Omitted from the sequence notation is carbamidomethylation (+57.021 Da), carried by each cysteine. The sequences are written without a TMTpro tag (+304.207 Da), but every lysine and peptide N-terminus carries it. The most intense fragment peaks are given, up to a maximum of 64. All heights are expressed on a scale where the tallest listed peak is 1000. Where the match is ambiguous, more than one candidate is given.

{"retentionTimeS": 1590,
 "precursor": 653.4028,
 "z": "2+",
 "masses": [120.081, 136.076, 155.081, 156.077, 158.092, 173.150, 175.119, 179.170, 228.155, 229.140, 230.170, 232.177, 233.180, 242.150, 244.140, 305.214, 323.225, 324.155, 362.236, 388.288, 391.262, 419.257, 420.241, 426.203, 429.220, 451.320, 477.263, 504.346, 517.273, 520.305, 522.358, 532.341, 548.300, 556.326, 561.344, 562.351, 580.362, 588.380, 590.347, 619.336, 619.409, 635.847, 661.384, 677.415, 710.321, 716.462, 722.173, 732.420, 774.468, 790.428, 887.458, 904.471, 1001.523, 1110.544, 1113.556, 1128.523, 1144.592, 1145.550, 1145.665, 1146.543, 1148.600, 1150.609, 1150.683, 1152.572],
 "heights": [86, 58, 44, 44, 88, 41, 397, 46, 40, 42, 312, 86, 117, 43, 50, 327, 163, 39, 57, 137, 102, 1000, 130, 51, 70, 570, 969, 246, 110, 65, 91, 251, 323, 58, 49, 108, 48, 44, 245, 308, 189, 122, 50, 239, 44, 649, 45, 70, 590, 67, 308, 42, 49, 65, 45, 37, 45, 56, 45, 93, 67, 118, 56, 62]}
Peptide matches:
1. GDIPPAK	0.99
Monoisotopic mass: 1304.7949 Da
Precursor error: -3.0 ppm
Share of listed intensity explained: 34%
Bonds covered: 6 of 6
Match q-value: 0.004
Order not fixed by the main ion series: none
Peaks accounted for: tag ion = 305.214, b1+ = 362.236, y1+ = 451.320, b2+ = 477.263, y2-H2O+ = 504.346, y2+ = 522.358, a3+ = 562.351, b3+ = 590.347, y3+ = 619.409, y4+ = 716.462

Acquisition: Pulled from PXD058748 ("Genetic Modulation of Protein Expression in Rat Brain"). This one is from Rattus norvegicus. Recorded for this sample: material: whole brain. The protease here was trypsin. Instrument: Orbitrap Fusion (fragmentation by HCD).